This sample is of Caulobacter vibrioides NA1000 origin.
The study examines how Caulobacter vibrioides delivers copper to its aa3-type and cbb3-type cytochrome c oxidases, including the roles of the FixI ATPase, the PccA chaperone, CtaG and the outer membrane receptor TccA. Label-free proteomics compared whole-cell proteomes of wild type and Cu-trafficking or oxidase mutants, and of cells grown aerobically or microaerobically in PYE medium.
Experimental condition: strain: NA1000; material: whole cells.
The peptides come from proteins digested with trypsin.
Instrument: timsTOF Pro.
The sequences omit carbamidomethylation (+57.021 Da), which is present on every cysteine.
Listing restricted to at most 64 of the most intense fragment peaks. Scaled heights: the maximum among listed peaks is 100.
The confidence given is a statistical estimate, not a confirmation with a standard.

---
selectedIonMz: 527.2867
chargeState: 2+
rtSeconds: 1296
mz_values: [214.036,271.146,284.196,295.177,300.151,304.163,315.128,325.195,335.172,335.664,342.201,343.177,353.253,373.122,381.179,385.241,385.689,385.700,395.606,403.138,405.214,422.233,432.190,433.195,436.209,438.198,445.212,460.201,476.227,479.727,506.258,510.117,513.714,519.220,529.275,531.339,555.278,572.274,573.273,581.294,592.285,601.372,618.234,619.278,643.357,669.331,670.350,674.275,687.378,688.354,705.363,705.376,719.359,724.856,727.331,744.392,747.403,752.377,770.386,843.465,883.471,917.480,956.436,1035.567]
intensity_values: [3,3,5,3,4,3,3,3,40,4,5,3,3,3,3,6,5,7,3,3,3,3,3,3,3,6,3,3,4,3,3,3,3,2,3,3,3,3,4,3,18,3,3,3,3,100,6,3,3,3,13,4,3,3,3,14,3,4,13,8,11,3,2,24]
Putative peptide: AVLTPGPGEGR
Reliability: 0.90
Other possibilities: none close
Calculated monoisotopic mass: 1052.5615 Da; Share of listed intensity explained: 46%; Bonds covered: 4 of 10; Protein match: CAAX prenyl protease 2/Lysostaphin resistance protein A-like domain-containing protein (CCNA_03170, A0A0H3CBL6); Protein's organism: Caulobacter vibrioides; Neutral mass: 1052.559 Da
Annotated peaks:
b3	284.20
y7^2+	335.17
y3-H2O	343.18
b4	385.24
y8^2+	385.69
int. PGPGE	438.20
y6	572.27
y7	669.33
y8-H2O	752.38
y8	770.39
y9	883.47